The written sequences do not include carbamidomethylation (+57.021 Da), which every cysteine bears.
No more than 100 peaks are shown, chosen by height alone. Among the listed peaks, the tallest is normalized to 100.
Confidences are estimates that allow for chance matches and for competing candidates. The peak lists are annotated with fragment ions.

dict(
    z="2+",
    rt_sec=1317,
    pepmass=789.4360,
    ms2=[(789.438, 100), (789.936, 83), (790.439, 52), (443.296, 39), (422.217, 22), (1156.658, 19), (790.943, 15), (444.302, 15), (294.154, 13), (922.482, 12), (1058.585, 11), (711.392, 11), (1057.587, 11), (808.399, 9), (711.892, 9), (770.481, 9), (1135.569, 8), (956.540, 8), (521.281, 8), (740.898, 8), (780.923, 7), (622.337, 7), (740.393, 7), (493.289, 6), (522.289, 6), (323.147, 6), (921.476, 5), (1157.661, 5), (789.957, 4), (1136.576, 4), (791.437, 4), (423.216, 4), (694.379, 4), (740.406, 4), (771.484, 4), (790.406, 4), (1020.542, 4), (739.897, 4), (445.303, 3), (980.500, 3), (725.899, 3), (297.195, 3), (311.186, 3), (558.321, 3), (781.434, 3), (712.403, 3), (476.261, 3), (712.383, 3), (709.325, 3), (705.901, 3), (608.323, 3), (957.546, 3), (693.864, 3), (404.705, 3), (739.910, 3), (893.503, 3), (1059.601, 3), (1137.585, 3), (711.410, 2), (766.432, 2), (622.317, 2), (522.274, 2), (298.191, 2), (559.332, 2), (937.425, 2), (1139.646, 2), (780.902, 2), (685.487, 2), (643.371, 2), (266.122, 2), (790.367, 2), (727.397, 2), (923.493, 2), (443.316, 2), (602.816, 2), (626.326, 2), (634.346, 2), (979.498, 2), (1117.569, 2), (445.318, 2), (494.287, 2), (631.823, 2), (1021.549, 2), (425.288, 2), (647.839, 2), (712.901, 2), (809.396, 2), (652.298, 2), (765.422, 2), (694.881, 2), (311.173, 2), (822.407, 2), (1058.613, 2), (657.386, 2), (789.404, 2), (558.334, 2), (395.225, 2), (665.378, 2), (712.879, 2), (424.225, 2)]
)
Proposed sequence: none found

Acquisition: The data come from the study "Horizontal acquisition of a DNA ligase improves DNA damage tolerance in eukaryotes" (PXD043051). The sample under study is from Adineta vaga. Enzyme used for proteolysis: trypsin. Measurements were performed with timsTOF Pro as the instrument.